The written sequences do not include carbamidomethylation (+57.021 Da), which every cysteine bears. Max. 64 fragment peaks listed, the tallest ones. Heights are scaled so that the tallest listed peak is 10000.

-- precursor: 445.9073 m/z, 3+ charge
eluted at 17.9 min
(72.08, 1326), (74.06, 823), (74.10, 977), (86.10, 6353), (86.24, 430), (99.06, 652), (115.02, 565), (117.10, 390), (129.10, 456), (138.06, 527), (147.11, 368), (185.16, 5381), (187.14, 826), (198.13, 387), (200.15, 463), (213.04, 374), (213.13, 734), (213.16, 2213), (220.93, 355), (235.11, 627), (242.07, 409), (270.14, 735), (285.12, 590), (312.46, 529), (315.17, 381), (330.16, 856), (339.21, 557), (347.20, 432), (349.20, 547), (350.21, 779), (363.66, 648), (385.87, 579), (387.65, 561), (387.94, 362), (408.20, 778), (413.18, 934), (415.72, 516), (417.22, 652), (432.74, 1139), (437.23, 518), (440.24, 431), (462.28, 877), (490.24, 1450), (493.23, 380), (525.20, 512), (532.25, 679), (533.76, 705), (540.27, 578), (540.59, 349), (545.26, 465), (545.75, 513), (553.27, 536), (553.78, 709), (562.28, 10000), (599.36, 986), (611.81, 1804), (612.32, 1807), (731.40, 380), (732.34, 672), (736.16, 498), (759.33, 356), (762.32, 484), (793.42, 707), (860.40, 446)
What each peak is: 74.06 is y1²⁺ +K, 599.36 is y5, 793.42 is y7 +GH, 432.74 is y8²⁺ +A, 490.24 is y9²⁺ +D, 533.76 is y10²⁺ +S, 562.28 is y11²⁺ +G, 611.81 is y12²⁺ +V, 213.16 is b2 +LV, 129.10 is y1-H2O, 553.27 is y11-H2O²⁺, 339.21 is b4-H2O, 185.16 is a2, 440.24 is precursor-NH3³⁺, 72.08 is immonium V, 86.10 is immonium L/I
Sequence: LVGSDAGHHLTTK
Reliability: high
PTMs: none
Monoisotopic mass: 1334.6943 Da
Intensity explained: 55%
Bond coverage: 8 of 12

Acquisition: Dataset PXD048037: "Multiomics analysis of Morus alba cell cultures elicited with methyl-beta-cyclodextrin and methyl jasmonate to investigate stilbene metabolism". The biological material was derived from Morus alba. Sample conditions: material: suspension culture cells; extract: total protein, phenol extraction, tryptic digest. Digestion of the proteins employed trypsin. Note that the data were acquired on 6550 iFunnel Q-TOF LC/MS with CID fragmentation.